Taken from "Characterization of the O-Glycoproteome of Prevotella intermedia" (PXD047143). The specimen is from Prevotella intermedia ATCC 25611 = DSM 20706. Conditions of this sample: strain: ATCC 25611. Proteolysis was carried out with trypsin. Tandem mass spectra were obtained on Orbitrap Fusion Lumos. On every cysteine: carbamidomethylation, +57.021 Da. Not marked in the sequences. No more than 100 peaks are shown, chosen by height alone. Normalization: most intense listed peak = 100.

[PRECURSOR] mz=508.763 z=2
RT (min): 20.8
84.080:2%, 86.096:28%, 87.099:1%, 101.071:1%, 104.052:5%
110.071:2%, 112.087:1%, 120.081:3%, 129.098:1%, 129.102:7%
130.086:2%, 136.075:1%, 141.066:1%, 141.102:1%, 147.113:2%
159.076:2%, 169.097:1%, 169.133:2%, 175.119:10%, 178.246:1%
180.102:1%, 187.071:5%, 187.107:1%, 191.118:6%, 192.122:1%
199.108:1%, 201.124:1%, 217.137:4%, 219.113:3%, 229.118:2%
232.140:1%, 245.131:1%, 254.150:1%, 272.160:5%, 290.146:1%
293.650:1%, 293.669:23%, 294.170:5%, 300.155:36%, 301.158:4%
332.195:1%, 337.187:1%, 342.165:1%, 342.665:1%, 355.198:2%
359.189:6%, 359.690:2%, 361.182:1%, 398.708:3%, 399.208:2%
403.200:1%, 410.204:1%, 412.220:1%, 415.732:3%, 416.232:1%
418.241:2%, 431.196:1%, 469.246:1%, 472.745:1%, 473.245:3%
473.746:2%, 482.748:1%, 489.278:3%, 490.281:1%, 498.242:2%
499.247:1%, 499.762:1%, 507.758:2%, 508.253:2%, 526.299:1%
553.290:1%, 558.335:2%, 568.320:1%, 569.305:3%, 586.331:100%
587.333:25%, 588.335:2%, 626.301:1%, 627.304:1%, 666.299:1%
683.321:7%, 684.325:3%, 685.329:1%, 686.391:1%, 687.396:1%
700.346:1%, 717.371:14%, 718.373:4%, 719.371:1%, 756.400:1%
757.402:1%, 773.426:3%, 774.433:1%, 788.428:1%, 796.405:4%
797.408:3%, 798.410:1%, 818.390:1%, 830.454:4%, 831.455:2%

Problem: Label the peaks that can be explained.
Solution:
y(1) +R: 175.119
y(2) +D: 290.146
y(3) +K: 418.241
y(4) +A: 489.278
y(5) +P: 586.331
y(5)++: 293.669
y(6) +M: 717.371
y(6)++: 359.189
y(7) +L: 830.454
y(7)++: 415.732
y(8)++ +D: 473.245
b(2) +AD: 187.071
b(3) +L: 300.155
b(4) +M: 431.196
y(5)-H2O: 568.320
y(5)-NH3: 569.305
y(6)-NH3: 700.346
a(2): 159.076
a(3): 272.160
a(4): 403.200
p-H2O++: 499.762
internal PA-CO: 141.102
internal PA: 169.097
internal DL-CO: 201.124
internal LM-CO: 217.137
internal DL: 229.118
internal LM: 245.131
internal PAKD: 412.220
immonium K-NH3: 84.080
immonium L/I: 86.096
immonium M: 104.052
immonium R-NH3: 112.087
immonium L/I M+1: 87.099
y(5)++ M+1: 294.170
b(3) M+1: 301.158
y(6)++ M+1: 359.690
y(7)++ M+1: 416.232
y(8)++ M+1: 473.746
y(4) M+1: 490.281
y(5) M+1: 587.333
y(5) M+2: 588.335
y(6) M+1: 718.373
y(6) M+2: 719.371
y(7) M+1: 831.455

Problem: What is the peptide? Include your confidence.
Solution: {"ADLMPAKDR": "high, 99%"}

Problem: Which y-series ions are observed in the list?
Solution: y1, y2, y3, y4, y5, y6, y7 and y8.

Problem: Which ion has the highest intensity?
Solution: m/z 586.331 is y(5): the last 5 residues (PAKDR), charge 1+.

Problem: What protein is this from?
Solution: Glycosyl transferase family 2 (PIOMA14_I_0174, A0A0S3UGU3), residues 245 to 253; it is shared, with other genes numbering 12.

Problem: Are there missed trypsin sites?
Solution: Missed cleavage count: 1; located after K7.